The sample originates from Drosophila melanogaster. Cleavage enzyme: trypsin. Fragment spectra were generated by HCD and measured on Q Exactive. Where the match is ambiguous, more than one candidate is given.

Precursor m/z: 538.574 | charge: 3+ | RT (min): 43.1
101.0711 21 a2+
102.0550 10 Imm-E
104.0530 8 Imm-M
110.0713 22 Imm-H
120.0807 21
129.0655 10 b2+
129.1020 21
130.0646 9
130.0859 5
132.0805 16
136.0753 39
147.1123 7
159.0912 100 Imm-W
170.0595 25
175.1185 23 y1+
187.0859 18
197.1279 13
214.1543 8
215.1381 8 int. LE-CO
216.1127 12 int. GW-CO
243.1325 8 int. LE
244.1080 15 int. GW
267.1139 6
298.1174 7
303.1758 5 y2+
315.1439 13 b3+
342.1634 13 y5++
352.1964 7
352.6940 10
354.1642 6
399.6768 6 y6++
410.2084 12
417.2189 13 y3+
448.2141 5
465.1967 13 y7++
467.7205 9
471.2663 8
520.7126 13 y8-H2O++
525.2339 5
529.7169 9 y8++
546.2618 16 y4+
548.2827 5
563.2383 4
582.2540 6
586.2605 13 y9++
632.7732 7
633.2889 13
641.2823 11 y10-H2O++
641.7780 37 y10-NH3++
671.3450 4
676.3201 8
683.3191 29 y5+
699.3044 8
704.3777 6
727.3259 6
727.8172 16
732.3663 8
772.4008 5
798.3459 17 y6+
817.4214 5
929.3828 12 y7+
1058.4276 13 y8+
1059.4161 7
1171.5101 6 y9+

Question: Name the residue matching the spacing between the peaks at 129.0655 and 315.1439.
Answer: Gap: 186.0784 | Match: tryptophan (W) | Residue mass: 186.0793

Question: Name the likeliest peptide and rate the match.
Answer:
- AGWQLEMDHENQR: almost certain, 99%

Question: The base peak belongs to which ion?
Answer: The peak at m/z 159.0912 is the ion Imm-W, which here means the immonium ion of tryptophan.

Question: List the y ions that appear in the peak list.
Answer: y1, y2, y3, y4, y5, y6, y7, y8 and y9.